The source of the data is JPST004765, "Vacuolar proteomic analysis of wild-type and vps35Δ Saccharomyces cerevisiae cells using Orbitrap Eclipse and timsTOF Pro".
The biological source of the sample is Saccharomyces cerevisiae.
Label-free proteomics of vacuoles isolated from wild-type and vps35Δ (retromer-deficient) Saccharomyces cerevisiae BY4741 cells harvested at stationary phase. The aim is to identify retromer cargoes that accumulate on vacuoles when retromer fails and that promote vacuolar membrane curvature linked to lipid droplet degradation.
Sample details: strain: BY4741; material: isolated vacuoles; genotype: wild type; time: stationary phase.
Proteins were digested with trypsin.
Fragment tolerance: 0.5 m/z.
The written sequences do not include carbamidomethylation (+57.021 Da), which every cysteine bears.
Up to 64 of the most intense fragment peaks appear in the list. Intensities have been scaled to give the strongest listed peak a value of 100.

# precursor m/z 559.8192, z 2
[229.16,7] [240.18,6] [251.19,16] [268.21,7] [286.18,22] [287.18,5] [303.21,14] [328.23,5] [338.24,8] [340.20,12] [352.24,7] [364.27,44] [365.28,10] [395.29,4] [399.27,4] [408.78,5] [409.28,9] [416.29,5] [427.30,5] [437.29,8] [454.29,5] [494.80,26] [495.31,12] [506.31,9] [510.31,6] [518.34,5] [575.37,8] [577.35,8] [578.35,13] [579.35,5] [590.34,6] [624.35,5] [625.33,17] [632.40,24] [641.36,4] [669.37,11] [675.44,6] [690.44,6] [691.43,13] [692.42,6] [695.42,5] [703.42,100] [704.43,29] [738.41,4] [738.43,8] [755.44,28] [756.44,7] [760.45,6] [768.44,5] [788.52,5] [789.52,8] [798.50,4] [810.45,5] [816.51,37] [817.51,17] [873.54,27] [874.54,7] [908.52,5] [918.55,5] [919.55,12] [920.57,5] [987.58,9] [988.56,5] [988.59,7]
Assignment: LHIPGGGALGNL
Estimated confidence: almost certain, 99%
Formula: C50H83N15O14
Monoisotopic mass: 1117.6244 Da
Backbone bonds with an ion: 9 of 11
Protein match: Long-chain-fatty-acid--CoA ligase 1 (FAA1, P30624)
Protein's organism: Saccharomyces cerevisiae
Measured neutral mass: 1117.624 Da
Labelled peaks: y3 = 303.21, y4 = 416.29, y9 = 755.44, b2 = 251.19, b3 = 364.27, b5 = 518.34, b6 = 575.37, b7 = 632.40, b8 = 703.42, b9 = 816.51, b10 = 873.54, b11 = 987.58, y2-17 = 229.16, y3-17 = 286.18, y4-17 = 399.27, y8-17 = 641.36, y9-17 = 738.43, b9-18 = 798.50, a8 = 675.44, a9 = 788.52, b3 M+1 = 365.28, b8 M+1 = 704.43, y9 M+1 = 756.44, b9 M+1 = 817.51, b10 M+1 = 874.54